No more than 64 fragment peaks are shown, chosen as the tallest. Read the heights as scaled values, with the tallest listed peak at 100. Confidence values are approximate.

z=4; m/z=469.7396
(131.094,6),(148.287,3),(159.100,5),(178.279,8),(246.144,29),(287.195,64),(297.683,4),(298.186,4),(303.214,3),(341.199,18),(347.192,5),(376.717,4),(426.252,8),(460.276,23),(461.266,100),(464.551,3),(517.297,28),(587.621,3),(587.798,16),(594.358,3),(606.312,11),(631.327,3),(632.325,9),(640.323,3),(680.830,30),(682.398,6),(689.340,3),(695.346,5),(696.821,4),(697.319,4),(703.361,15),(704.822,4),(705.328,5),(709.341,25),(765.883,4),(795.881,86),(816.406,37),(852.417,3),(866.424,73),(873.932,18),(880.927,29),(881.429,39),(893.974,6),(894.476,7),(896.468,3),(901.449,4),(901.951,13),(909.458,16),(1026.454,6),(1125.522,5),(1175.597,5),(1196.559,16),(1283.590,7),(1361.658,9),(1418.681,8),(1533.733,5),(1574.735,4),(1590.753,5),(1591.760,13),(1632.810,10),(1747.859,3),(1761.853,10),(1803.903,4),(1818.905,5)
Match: VETIGDAYC[+57.0215]VASGLHRK
Confidence: 99%
PTMs: carbamidomethylation on C9 | Theoretical neutral mass: 1874.9309 Da | Bonds covered: 14 of 16 | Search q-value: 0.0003 | Protein match: Guanylate cyclase soluble subunit alpha-2 (Gucy1a2, F8VQK3) | Residues: 563-579 | Precursor neutral mass: 1874.929 Da | Residues the ladder does not order: G13-H15
Matched peaks: 131.094 z1; 246.144 c2; 287.195 z2; 297.683 z5^2; 303.214 y2; 341.199 z6^2; 347.192 c3; 376.717 z7^2; 426.252 z8^2; 460.276 c4; 517.297 c5; 587.621 z16^3; 587.798 z10^2; 594.358 z5; 632.325 c6; 680.830 z12^2; 682.398 z6+H; 703.361 c7; 709.341 z13^2; 765.883 z14^2; 795.881 c15^2; 816.406 z15^2; 866.424 c8; 873.932 c16^2; 880.927 z16^2; 881.429 z16^2 M+1; 1026.454 c9; 1125.522 c10; 1175.597 z10+H; 1196.559 c11; 1283.590 c12; 1361.658 z12+H; 1418.681 z13+H; 1590.753 c15; 1632.810 z15+H; 1761.853 z16+H

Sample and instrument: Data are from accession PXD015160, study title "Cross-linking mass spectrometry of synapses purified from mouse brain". The sample analysed here came from Mus musculus. Sample conditions: material: hippocampal synaptosomes; treatment: DSSO cross-linking. Protease for the digest: trypsin. Acquisition details: instrument LTQ Orbitrap, fragmentation ETD.